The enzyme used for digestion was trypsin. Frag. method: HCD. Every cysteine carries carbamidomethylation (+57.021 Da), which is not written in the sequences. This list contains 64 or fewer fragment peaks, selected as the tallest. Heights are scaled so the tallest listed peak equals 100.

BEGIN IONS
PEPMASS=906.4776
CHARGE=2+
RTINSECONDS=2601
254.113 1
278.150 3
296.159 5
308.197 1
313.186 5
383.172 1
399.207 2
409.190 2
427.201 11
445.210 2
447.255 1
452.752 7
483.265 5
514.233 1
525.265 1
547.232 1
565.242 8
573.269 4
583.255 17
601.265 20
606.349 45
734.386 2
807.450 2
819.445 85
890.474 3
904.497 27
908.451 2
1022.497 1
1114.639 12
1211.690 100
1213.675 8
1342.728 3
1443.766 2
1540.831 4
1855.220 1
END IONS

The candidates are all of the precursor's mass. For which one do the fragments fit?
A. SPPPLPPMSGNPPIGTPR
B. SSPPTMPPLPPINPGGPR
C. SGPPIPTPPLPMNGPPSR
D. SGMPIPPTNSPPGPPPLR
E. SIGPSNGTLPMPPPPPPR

B, SSPPTMPPLPPINPGGPR.

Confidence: 0.99
Identified fragments: 483.265 is y5; 807.450 is y8; 904.497 is y9; 452.752 is y9(2+); 1114.639 is y11; 1211.690 is y12; 606.349 is y12(2+); 1342.728 is y13; 1443.766 is y14; 1540.831 is y15; 819.445 is y16(2+); 601.265 is b6; 908.451 is b9; 254.113 is b3-H2O; 583.255 is b6-H2O; 573.269 is a6; 278.150 is internal PPT-H2O; 296.159 is internal PPT; 308.197 is internal PPL; 427.201 is internal PPTM